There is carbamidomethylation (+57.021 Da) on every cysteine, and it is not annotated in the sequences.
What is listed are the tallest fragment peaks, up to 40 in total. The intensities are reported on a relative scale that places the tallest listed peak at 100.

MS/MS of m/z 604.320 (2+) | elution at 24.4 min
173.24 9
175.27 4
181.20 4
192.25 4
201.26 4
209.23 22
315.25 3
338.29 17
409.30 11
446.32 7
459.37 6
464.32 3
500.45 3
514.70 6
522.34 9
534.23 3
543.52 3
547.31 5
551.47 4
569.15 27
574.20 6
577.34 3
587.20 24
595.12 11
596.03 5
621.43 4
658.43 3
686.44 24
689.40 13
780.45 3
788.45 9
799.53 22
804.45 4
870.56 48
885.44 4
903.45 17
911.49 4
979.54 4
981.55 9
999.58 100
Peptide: AHEAIVQFHR
Match confidence: 0.99
PTMs: none
Formula: C54H82N18O14
Theoretical neutral mass: 1206.6258 Da
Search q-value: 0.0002
Residues whose order the peaks leave open: F8-H9
Peaks accounted for: {"175.27": "y1", "181.20": "a2", "209.23": "b2", "338.29": "b3", "409.30": "b4", "459.37": "y3", "500.45": "y8++", "522.34": "b5", "569.15": "y9++", "587.20": "y4", "621.43": "b6", "686.44": "y5", "799.53": "y6", "870.56": "y7", "981.55": "y8-H2O", "999.58": "y8"}

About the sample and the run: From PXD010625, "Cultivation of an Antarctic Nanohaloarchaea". The proteins had been digested by trypsin. Instrument of acquisition: Orbitrap Fusion Lumos. Expect fragment mass errors of up to 0.5 m/z.